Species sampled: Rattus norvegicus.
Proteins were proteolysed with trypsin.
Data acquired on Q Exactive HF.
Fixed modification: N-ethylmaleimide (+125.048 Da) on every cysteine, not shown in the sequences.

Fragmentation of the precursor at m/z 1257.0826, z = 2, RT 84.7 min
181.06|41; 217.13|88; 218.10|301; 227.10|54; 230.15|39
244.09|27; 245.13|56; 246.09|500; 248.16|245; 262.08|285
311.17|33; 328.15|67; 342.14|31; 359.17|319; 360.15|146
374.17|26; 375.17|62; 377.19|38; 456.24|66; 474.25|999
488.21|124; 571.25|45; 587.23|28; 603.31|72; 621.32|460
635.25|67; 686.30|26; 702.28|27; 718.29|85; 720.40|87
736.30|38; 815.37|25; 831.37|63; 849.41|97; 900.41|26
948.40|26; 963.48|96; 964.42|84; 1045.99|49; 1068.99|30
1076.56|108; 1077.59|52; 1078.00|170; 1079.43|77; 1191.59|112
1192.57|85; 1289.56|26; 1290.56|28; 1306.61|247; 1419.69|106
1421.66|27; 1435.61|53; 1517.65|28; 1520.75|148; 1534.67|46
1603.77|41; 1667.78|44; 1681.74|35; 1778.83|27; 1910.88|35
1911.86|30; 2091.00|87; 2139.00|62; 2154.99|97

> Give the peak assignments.
y(2)	248.16
y(4)	474.25
y(5)	621.32
y(8)	963.48
y(9)	1076.56
y(10)	1191.59
y(11)	1306.61
y(12)	1419.69
y(13)	1520.75
y(14)	1667.78
y(18)	2154.99
y(18)++	1078.00
b(2)	246.09
b(3)	359.17
y(2)-H2O	230.15
y(4)-H2O	456.24
y(5)-H2O	603.31
y(14)-CH4SO	1603.77
y(18)-CH4SO	2091.00
y(18)-CH4SO++	1045.99
y(18)-H2O++	1068.99
b(3)-NH3	342.14
a(2)	218.10
int(PF-CO)	217.13
int(PE)	227.10
int(DQ)	244.09
int(PF)	245.13
int(PET)	328.15
int(FPE)	374.17
int(PFDQ)	488.21
int(PFDQM(ox))	635.25
int(PFDQM(ox)T)	736.30

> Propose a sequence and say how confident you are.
{"NMIPFDQM(ox)TIDDLNEVFPETK": 0.99}

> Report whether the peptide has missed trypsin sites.
The peptide contains none.

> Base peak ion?
Ion: y(4). m/z: 474.25. Corresponds to the last 4 residues (PETK), charge 1+.